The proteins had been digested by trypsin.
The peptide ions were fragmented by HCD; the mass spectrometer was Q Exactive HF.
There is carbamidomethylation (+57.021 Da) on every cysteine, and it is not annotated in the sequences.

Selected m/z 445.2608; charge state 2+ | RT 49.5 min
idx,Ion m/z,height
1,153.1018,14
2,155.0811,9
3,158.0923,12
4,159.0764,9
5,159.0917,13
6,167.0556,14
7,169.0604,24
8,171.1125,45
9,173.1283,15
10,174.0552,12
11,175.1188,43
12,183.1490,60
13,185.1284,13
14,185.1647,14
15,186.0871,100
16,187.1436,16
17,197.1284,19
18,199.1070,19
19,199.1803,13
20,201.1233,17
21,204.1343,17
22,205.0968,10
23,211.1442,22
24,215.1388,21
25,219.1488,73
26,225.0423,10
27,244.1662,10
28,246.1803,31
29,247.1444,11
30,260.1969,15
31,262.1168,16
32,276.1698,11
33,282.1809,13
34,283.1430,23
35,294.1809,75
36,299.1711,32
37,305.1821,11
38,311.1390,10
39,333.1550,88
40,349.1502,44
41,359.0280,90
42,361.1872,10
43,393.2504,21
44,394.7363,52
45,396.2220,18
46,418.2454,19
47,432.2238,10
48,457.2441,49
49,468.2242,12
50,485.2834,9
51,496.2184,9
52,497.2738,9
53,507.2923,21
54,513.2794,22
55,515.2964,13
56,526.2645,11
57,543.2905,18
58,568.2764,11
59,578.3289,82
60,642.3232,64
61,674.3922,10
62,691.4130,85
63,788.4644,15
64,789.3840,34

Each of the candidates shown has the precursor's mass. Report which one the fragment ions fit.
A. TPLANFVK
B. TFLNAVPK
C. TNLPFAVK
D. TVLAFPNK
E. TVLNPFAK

(A)
Per candidate, the matched b and y ions number 9 for A, 3 for B, 3 for C, 3 for D and 3 for E.

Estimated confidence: 99%
Assignments: 171.1125 -> a2, 199.1070 -> b2, 246.1803 -> y2, 282.1809 -> internal PLA, 294.1809 -> b3-H2O, 299.1711 -> internal LAN, 333.1550 -> internal ANF, 361.1872 -> internal NFV, 393.2504 -> y3, 394.7363 -> y7++, 396.2220 -> internal PLAN, 432.2238 -> internal ANFV, 497.2738 -> b5, 507.2923 -> y4, 543.2905 -> internal PLANF, 578.3289 -> y5, 674.3922 -> y6-NH3, 691.4130 -> y6, 788.4644 -> y7